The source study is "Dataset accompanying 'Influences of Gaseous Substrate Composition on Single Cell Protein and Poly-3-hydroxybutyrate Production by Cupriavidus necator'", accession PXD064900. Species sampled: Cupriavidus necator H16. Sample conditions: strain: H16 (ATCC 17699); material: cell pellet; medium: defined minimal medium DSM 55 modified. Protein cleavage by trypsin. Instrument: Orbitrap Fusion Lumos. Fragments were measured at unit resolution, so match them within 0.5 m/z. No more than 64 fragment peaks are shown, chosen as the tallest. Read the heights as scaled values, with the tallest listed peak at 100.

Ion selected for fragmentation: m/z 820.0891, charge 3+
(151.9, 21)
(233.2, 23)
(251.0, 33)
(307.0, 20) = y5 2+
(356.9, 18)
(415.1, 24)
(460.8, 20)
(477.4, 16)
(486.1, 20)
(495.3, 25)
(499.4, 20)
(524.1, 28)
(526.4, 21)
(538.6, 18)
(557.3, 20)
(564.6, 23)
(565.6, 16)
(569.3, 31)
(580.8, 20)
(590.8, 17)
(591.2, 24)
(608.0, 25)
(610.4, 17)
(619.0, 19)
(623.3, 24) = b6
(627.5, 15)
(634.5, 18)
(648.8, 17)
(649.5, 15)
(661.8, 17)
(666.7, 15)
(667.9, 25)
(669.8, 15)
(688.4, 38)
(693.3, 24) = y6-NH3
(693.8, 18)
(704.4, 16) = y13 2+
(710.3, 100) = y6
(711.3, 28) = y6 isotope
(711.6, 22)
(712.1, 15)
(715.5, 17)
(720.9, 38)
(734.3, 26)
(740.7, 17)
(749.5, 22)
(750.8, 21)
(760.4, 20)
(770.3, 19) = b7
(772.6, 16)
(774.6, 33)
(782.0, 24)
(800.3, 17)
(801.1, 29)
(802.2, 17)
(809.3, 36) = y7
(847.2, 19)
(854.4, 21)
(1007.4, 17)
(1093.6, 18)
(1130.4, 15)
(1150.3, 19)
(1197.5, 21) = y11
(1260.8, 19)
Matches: {"STESAM(+15.99)FLAPIPTTDAVPPVIER": 0.90}
Modifications: oxidation on M6 | Chemical formula: C109H176N26O36S | Mass error: -0.3 ppm | Bond coverage: 7 of 22 | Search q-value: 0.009 | Protein match: Hydrogenase expression/formation protein HoxO (hoxO, P31910) | Residues: 2-24 | Neutral mass: 2457.245 Da | Residues whose order the peaks leave open: S1-M6, L8-P10, I11-P12, T13-A16, P19-R23